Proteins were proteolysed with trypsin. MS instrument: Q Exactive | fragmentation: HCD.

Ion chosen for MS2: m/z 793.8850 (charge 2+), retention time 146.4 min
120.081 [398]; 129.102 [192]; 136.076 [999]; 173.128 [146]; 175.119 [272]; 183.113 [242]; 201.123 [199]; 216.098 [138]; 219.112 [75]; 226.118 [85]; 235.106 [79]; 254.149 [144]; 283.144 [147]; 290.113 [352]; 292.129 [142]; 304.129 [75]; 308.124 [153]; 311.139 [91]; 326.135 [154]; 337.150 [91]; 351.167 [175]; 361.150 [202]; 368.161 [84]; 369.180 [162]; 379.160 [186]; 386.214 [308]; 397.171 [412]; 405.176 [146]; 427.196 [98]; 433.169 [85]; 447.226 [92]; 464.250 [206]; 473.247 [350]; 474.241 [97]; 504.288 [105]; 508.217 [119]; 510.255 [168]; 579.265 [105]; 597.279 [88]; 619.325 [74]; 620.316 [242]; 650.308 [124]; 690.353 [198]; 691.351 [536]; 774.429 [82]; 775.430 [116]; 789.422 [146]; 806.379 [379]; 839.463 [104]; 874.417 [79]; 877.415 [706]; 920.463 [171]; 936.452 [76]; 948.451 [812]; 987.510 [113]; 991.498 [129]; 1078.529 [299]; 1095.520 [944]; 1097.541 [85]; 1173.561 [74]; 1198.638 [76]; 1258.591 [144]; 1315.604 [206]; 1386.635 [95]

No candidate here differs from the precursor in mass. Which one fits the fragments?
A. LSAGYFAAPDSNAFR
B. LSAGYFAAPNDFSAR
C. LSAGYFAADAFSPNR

The peptide is LSAGYFAADAFSPNR (C). b and y ions matched: 9 for A, 9 for B and 13 for C.

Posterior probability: 99%
Ions assigned: [(175.12, "y1"), (386.21, "y3"), (473.25, "y4"), (620.32, "y5"), (691.35, "y6"), (806.38, "y7"), (877.42, "y8"), (948.45, "y9"), (1095.52, "y10"), (1258.59, "y11"), (1315.60, "y12"), (1386.64, "y13"), (201.12, "b2"), (183.11, "b2-H2O"), (254.15, "b3-H2O"), (173.13, "a2"), (216.10, "internal SAG"), (219.11, "internal FA"), (235.11, "internal FS"), (283.14, "internal YF-CO"), (292.13, "internal AGY"), (311.14, "internal YF"), (368.16, "internal GYF"), (379.16, "internal SAGY"), (405.18, "internal FAAD"), (120.08, "immonium F"), (136.08, "immonium Y")]